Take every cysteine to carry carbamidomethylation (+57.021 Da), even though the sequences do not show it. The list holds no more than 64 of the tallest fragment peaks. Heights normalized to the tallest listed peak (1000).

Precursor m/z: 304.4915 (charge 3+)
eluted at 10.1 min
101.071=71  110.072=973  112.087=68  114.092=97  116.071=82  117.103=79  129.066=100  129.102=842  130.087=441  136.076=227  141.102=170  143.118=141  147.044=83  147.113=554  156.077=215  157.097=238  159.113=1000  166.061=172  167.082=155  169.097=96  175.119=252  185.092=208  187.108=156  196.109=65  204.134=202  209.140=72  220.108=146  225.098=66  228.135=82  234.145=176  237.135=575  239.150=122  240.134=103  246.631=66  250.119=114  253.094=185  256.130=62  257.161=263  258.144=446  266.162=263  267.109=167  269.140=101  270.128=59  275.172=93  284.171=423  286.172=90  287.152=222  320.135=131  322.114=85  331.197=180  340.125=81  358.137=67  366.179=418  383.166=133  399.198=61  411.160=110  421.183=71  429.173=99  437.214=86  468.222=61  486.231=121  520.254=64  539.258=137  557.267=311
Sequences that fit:
* APSVASDHK	0.99
Calculated mass: 910.4508 Da
Error: +2.0 ppm
Explained intensity: 42%
Source protein: Flightin (fln, P35554)
Fragment annotation:
101.071=71[?]  110.072=973[imm(H)]  112.087=68[?]  114.092=97[?]  116.071=82[?]  117.103=79[?]  129.066=100[?]  129.102=842[y1-H2O]  130.087=441[y1-NH3]  136.076=227[?]  141.102=170[a2]  143.118=141[?]  147.044=83[?]  147.113=554[y1]  156.077=215[?]  157.097=238[?]  159.113=1000[?]  166.061=172[?]  167.082=155[?]  169.097=96[b2]  175.119=252[?]  185.092=208[?]  187.108=156[?]  196.109=65[?]  204.134=202[?]  209.140=72[?]  220.108=146[?]  225.098=66[?]  228.135=82[a3]  234.145=176[?]  237.135=575[?]  239.150=122[?]  240.134=103[internal SVA-H2O]  246.631=66[?]  250.119=114[?]  253.094=185[?]  256.130=62[b3]  257.161=263[?]  258.144=446[internal SVA]  266.162=263[y2-H2O]  267.109=167[?]  269.140=101[?]  270.128=59[?]  275.172=93[?]  284.171=423[y2]  286.172=90[?]  287.152=222[?]  320.135=131[?]  322.114=85[internal SDH-H2O]  331.197=180[?]  340.125=81[internal SDH]  358.137=67[?]  366.179=418[?]  383.166=133[?]  399.198=61[y3]  411.160=110[internal ASDH]  421.183=71[?]  429.173=99[?]  437.214=86[?]  468.222=61[y4-H2O]  486.231=121[y4]  520.254=64[?]  539.258=137[y5-H2O]  557.267=311[y5]

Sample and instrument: Sample origin: Drosophila melanogaster. Conditions of this sample: extract: affinity pull-down. The proteins had been digested by trypsin. Instrument: Q Exactive, HCD.